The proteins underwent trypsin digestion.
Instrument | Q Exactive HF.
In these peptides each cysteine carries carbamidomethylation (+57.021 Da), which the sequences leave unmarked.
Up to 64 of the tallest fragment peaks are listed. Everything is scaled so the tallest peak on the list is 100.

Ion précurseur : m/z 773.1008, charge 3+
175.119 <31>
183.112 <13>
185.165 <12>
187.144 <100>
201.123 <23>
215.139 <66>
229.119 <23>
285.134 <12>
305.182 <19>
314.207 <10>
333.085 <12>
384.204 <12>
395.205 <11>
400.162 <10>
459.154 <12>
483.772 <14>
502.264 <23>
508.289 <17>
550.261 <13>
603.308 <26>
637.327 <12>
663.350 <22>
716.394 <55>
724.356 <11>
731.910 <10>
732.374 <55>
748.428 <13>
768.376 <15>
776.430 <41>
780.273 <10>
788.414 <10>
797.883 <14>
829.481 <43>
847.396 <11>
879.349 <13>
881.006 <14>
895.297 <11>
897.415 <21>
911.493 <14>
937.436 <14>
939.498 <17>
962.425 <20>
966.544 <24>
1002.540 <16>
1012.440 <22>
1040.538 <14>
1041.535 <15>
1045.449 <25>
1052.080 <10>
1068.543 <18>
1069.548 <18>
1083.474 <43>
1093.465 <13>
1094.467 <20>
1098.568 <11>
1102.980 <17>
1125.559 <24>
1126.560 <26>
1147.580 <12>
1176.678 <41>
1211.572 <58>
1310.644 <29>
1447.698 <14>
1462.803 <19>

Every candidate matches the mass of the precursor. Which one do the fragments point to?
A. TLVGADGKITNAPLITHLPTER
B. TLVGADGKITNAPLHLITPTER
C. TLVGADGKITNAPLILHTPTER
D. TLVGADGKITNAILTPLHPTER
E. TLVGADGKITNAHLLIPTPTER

B = TLVGADGKITNAPLHLITPTER. Counting the matched b and y ions gives 12 for A, 15 for B, 13 for C, 10 for D and 11 for E.

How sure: near certain, 99%
Peak identities:
175.119 y1
187.144 a2
215.139 b2
314.207 b3
483.772 y8²⁺
502.264 y4
603.308 y5
716.394 y6
731.910 y13²⁺
829.481 y7
881.006 y16²⁺
966.544 y8
1002.540 y19²⁺
1052.080 y20²⁺
1176.678 y10
1462.803 y13
Likely co-fragmented peptide: YRTELLYEGPMDDPCAVGTK [z=3] - y3 305.182, b4 550.261, b5 663.350, y7 732.374, b6 776.430, y8 847.396, b7 939.498, y9 962.425, b8 1068.543, y10 1093.465, b9 1125.559